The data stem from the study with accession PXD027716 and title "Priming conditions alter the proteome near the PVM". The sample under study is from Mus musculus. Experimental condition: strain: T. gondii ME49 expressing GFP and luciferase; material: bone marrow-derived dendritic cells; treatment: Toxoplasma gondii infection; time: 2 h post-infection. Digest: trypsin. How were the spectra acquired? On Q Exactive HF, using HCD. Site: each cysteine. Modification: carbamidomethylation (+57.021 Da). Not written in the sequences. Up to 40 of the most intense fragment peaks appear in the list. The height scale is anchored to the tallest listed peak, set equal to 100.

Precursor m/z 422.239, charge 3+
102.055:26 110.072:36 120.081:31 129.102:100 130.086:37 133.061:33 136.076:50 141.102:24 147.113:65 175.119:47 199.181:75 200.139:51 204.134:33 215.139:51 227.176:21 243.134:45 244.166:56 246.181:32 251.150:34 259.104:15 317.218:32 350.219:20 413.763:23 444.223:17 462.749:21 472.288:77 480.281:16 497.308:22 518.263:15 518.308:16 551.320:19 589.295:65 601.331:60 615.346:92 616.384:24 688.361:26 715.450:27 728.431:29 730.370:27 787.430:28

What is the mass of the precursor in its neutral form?
M = (m/z − 1.00728) × 3 = 1263.695 Da.

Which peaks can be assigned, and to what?
147.113  y1
246.181  y2
589.295  y6
688.361  y7
787.430  y8
462.749  y9²⁺
129.102  y1-H2O
130.086  y1-NH3
200.139  a2
350.219  IHV internal
110.072  Imm-H

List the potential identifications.
NIIHVVGGNDVK
Assignment confidence: secure

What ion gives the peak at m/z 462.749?
The ion y9²⁺ accounts for m/z 462.749: the last 9 residues (HVVGGNDVK), charge 2+.

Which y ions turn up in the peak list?
y1, y2, y6, y7, y8 and y9.

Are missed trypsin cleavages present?
None present.